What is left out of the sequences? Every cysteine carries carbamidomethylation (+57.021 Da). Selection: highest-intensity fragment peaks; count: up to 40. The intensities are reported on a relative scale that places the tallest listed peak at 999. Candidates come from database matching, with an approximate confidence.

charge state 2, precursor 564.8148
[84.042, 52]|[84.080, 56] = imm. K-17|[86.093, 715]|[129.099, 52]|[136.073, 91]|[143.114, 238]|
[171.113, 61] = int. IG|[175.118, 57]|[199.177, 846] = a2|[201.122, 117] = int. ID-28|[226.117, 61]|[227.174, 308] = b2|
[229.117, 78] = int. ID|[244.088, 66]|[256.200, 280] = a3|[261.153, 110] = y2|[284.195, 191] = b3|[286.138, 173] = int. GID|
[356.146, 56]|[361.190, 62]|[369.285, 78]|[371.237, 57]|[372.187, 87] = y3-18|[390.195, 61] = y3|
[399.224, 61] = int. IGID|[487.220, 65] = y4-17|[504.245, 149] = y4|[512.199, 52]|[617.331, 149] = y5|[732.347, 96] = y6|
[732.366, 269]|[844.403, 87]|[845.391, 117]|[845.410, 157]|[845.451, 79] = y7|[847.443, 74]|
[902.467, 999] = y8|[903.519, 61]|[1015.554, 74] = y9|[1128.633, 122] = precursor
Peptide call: IIGIDINENK
Assignment confidence: good
Mods: none | Calculated mass: 1127.6186 Da | Matched intensity: 63% | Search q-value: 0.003 | Measured neutral mass: 1127.615 Da | Residues whose order the peaks leave open: N9-K10

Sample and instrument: In terms of species, the sample is from Schistosoma haematobium. The sample: run type: fraction series; strain: Egyptian strain; extract: OFFGEL fraction, trypsin digest; fraction: 3. Protease used: trypsin. The data come from TripleTOF 5600.